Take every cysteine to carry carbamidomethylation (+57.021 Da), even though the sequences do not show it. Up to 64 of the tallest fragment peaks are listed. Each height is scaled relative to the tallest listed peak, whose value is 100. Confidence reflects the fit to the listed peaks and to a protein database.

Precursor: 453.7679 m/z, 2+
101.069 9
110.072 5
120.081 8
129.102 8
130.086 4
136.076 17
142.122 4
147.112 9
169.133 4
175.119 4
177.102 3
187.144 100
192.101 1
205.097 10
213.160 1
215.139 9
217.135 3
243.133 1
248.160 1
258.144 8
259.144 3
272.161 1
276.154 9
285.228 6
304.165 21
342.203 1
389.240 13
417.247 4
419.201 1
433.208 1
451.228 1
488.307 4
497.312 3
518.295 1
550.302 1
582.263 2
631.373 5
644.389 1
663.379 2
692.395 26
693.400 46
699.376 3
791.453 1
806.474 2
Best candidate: TIGFVLEK (0.99)
Calculated mass: 905.5222 Da; Bonds covered: 6 of 7; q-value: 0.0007; From protein: Male fertility factor kl5 (kl-5, Q5LJN5)
Peak labels:
- 120.081: immonium F
- 129.102: y(1)-H2O
- 130.086: y(1)-NH3
- 147.112: y(1)
- 177.102: int GF-CO
- 187.144: a(2)
- 205.097: int GF
- 213.160: int VL
- 215.139: b(2)
- 243.133: int LE
- 258.144: y(2)-H2O
- 272.161: b(3)
- 276.154: y(2)
- 304.165: int GFV
- 342.203: int VLE
- 389.240: y(3)
- 417.247: int IGFV
- 488.307: y(4)
- 518.295: b(5)
- 631.373: b(6)
- 692.395: y(6)

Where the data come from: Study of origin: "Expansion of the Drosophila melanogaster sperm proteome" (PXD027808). The sample was sourced from Drosophila melanogaster. Sample details: strain: w1118; material: sperm from seminal vesicles; time: 7 days old; medium: cornmeal medium. The enzyme used for digestion was trypsin. For these measurements the instrument was Q Exactive.